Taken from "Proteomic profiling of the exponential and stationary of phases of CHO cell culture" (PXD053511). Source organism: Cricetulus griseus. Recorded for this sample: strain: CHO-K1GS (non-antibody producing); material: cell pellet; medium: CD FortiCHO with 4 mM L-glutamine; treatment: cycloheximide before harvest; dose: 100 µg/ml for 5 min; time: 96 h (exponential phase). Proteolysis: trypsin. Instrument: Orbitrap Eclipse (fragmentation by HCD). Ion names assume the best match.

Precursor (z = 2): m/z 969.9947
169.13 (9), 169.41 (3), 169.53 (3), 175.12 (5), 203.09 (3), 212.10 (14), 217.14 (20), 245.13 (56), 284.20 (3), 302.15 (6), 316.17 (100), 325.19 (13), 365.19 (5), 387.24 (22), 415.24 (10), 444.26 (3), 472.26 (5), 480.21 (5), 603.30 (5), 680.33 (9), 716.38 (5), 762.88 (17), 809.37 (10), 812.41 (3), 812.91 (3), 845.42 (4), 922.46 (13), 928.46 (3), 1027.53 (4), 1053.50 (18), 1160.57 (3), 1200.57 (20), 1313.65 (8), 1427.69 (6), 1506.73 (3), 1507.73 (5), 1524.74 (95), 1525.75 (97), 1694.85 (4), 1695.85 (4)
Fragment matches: internal-MA at 203.09; internal-PN at 212.10; a2 at 217.14; b2 at 245.13; internal-MAV at 302.15; b3 at 316.17; internal-PNL at 325.19; y3 at 365.19; a4 at 387.24; b4 at 415.24; internal-PNLF at 472.26; y4 at 480.21; internal-PNLFM at 603.30; y6 at 680.33; internal-PNLFML at 716.38; y13²⁺ at 762.88; y7 at 809.37; y14²⁺ at 812.41; y14²⁺ 13C at 812.91; y8 at 922.46; y9 at 1053.50; y10 at 1200.57; y11 at 1313.65; y12 at 1427.69; y13-H2O at 1506.73; y13-NH3 at 1507.73; y13 at 1524.74; y13 13C at 1525.75; y15 at 1694.85; y15 13C at 1695.85
Candidates:
- LMAVPNLFMLETVDSMK - 0.99
Molecular formula: C86H143N19O25S3
Matched intensity: 94%
Bonds covered: 12 of 16
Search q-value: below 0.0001
Observed mass: 1937.975 Da
Residues whose order the peaks leave open: L1-M2, T12-V13, S15-K17